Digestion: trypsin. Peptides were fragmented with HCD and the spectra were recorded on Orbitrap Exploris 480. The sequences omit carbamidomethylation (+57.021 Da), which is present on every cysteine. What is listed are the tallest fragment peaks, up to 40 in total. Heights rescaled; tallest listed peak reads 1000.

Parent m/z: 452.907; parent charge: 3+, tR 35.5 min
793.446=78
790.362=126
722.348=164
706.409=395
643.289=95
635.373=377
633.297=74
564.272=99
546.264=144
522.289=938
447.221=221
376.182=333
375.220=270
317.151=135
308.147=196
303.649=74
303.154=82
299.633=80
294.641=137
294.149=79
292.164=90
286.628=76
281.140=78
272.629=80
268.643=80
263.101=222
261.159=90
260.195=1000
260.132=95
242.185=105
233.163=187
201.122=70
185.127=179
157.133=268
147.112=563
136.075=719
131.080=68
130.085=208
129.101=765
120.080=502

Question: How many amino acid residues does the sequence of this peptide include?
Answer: Its length is 12 residues.

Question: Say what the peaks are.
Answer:
147.11 y1 +K
260.20 y2 +L
375.22 y3 +D
522.29 y4 +F
635.37 y5 +I
706.41 y6 +A
793.45 y7 +S
292.16 b2 +YK
564.27 b5 +GNT
722.35 b7 +SA
129.10 y1-H2O
130.09 y1-NH3
242.19 y2-H2O
546.26 b5-H2O
633.30 b6-H2O
317.15 b6-H2O++
157.13 int(AI-CO)
185.13 int(AI)
233.16 int(IF-CO)
261.16 int(IF)
263.10 int(FD)
376.18 int(IFD)
447.22 int(AIFD)
120.08 imm. F
136.08 imm. Y

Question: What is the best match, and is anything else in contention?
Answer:
* YKGNTSAIFDLK - 0.99

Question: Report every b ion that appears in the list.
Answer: b2, b5 and b7.

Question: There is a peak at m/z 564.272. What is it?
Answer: Ion: b5. m/z: 564.272. Corresponds to the first 5 residues (YKGNT), charge 1+.